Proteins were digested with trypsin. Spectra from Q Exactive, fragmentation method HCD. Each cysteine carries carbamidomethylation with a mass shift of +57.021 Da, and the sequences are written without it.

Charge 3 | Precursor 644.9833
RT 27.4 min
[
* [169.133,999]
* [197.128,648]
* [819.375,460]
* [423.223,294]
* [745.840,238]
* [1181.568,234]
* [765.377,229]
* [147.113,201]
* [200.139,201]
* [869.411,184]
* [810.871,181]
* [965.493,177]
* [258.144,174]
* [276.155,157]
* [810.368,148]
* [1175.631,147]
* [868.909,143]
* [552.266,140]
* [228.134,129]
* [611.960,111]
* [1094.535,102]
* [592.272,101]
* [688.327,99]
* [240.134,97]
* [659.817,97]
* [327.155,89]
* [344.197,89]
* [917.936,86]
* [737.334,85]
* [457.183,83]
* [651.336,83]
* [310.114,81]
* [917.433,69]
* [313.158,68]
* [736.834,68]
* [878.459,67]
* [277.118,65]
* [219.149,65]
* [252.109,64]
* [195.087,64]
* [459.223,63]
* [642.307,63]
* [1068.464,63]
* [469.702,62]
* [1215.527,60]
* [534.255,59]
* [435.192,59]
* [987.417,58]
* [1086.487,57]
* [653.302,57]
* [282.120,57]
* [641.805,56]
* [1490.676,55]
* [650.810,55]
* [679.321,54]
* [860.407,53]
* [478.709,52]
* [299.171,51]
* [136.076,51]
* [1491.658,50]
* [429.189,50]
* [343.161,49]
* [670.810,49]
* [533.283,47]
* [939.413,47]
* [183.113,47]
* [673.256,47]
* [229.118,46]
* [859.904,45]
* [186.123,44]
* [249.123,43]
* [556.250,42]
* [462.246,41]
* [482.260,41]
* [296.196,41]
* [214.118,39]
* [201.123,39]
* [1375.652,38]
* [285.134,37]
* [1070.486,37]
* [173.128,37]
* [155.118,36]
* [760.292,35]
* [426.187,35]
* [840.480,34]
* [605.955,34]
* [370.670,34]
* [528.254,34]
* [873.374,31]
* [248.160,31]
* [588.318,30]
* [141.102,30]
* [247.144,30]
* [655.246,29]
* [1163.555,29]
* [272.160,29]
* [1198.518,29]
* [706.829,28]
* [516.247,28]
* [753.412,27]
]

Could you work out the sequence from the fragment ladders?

The 3+ precursor ion, m/z 644.9833, has neutral mass 1931.928 Da.

y series, C-terminal end first, starting from the mass of water plus a proton (19.018):
y1 147.113: +128.095 = K
y2 276.155: +129.042 = E
y3 423.223: +147.068 = F
y4 552.266: +129.043 = E
y5 651.336: +99.070 = V
y6 765.377: +114.041 = N
y7 878.459: +113.082 = L/I
y8 965.493: +87.034 = S
y9 1094.535: +129.042 = E
y10 1181.568: +87.033 = S
y12 1375.652: +194.084 = a gap that may be G + H (this step gives no order)
y13 1490.676: +115.024 = tentatively D
From the last y ion to the whole peptide (MH+): 442.26 = a gap of unknown composition

b-ion series, N-terminus onward, starting at 1.007 (a proton):
b2 197.128: +196.121 = a gap that may be P + V (this step gives no order)
b3 296.196: +99.068 = V

The complement of y 1490.676 lies 147.07 from b 296.196: F

That gives <196.121>VF<115.024><194.084>SESLNVEFEK; these steps do not settle the rest. L is written for L/I.

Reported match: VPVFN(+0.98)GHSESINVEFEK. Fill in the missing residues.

VP weighs 196.121, for the gap of 196.121.
N(+0.98) weighs 115.027, for the gap of 115.024.
GH weighs 194.080, for the gap of 194.084.
Its calculated mass is 1931.927 Da, and the precursor gives 1931.928.

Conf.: firm
Assigned peaks:
- y1, 147.113
- a2, 169.133
- int. SI-CO, 173.128
- int. SI-H2O, 183.113
- int. NV-CO, 186.123
- int. GH, 195.087
- b2, 197.128
- int. IN-CO, 200.139
- int. SI, 201.123
- int. NV, 214.118
- int. VF-CO, 219.149
- int. IN, 228.134
- int. VE, 229.118
- int. VF, 247.144
- int. EF-CO, 249.123
- y2-H2O, 258.144
- y2, 276.155
- int. EF, 277.118
- int. GHS, 282.120
- b3, 296.196
- int. N(+0.98)GH, 310.114
- int. NVE, 343.161
- int. PVF, 344.197
- y3, 423.223
- int. FN(+0.98)GH, 457.183
- int. PVFN(+0.98), 459.223
- int. PVFN(+0.98)G, 516.247
- y4-H2O, 534.255
- y4, 552.266
- y16+++, 611.960
- b12++, 641.805
- b12++ M+1, 642.307
- y11-H2O++, 650.810
- y5, 651.336
- int. PVFN(+0.98)GH, 653.302
- y11++, 659.817
- y12-H2O++, 679.321
- y12++, 688.327
- y13-H2O++, 736.834
- y13-NH3++, 737.334
- y13++, 745.840
- y6, 765.377
- y14-H2O++, 810.368
- y14-H2O++ M+1, 810.871
- y14++, 819.375
- y15-H2O++, 859.904
- y15-H2O++ M+1, 860.407
- y15++, 868.909
- y15++ M+1, 869.411
- y7, 878.459
- y16++, 917.433
- y16++ M+1, 917.936
- y8, 965.493
- y9, 1094.535
- y10-H2O, 1163.555
- y10, 1181.568
- y12, 1375.652
- y13, 1490.676